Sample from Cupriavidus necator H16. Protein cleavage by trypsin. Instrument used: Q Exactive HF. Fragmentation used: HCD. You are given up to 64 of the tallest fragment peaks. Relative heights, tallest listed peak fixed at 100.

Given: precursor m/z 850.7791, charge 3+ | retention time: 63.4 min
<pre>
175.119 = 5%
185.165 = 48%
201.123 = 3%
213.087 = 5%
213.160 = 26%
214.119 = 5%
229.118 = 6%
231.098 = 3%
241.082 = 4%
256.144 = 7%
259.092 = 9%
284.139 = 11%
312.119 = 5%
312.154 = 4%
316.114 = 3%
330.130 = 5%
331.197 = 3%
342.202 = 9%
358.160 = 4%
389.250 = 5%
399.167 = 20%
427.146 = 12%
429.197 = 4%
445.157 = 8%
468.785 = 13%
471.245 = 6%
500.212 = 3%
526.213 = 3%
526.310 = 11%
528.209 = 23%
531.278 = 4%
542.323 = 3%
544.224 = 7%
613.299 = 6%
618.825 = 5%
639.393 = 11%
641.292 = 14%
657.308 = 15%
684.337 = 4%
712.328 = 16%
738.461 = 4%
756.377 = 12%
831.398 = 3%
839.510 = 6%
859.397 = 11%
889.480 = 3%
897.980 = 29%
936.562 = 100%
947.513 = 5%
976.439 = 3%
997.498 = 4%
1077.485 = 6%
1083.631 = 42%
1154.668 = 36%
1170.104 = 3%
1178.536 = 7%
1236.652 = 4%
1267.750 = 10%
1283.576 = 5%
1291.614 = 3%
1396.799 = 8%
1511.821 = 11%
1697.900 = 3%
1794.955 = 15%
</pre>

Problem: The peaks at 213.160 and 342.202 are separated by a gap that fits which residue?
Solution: Taking the difference yields 129.042, in agreement with glutamate (E), residue mass 129.043.

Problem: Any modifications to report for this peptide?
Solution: Modifications to report: none.

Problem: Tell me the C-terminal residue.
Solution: Residue: arginine (R).

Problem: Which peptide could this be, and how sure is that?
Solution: LVEEADVPWDELAFPTVIHTLR - 0.99

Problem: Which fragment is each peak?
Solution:
* 175.119 = y1 +R
* 389.250 = y3 +TL
* 526.310 = y4 +H
* 639.393 = y5 +I
* 738.461 = y6 +V
* 839.510 = y7 +T
* 936.562 = y8 +P
* 468.785 = y8 2+
* 1083.631 = y9 +F
* 542.323 = y9 2+
* 1154.668 = y10 +A
* 1267.750 = y11 +L
* 1396.799 = y12 +E
* 1511.821 = y13 +D
* 1697.900 = y14 +W
* 1794.955 = y15 +P
* 897.980 = y15 2+
* 947.513 = y16 2+ +V
* 213.160 = b2 +LV
* 342.202 = b3 +E
* 471.245 = b4 +E
* 657.308 = b6 +AD
* 756.377 = b7 +V
* 1283.576 = b11
* 185.165 = a2
* 201.123 = int. TV
* 229.118 = int. VE
* 231.098 = int. EE-CO
* 241.082 = int. EE-H2O
* 256.144 = int. PW-CO
* 259.092 = int. EE
* 284.139 = int. PW
* 312.119 = int. EEA-H2O
* 312.154 = int. DVP
* 316.114 = int. EAD
* 330.130 = int. EEA
* 358.160 = int. VEE
* 399.167 = int. PWD
* 429.197 = int. VEEA
* 445.157 = int. EEAD
* 528.209 = int. PWDE
* 641.292 = int. PWDEL
* 712.328 = int. PWDELA

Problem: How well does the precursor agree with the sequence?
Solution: Theoretical m/z 850.7795; mass error -0.4 ppm.